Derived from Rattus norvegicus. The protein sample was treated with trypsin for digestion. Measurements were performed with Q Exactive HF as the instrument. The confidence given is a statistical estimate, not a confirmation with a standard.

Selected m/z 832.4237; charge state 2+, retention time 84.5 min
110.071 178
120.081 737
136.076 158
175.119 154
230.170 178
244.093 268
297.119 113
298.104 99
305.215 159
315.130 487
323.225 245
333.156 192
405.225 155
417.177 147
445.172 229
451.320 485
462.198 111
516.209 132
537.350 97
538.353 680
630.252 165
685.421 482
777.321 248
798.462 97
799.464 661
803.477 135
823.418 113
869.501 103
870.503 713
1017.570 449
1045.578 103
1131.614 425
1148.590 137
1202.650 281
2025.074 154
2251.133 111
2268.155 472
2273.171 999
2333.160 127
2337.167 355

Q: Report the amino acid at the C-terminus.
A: Lysine, K.

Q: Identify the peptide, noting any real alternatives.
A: QDAFANFANFSK(tmtpro) (confident)

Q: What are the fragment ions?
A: 120.081 is Imm-F, 244.093 is b2+, 297.119 is b3-H2O+, 298.104 is b3-NH3+, 305.215 is intact tag, 315.130 is b3+, 333.156 is int(FAN), 445.172 is b4-NH3+, 451.320 is y1+, 462.198 is b4+, 516.209 is b5-NH3+, 538.353 is y2+, 630.252 is b6-NH3+, 685.421 is y3+, 777.321 is b7-NH3+, 799.464 is y4+, 823.418 is prec-H2O++, 870.503 is y5+, 1017.570 is y6+, 1131.614 is y7+, 1202.650 is y8+

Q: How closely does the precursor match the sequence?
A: Expected m/z 832.4236; deviation +0.1 ppm.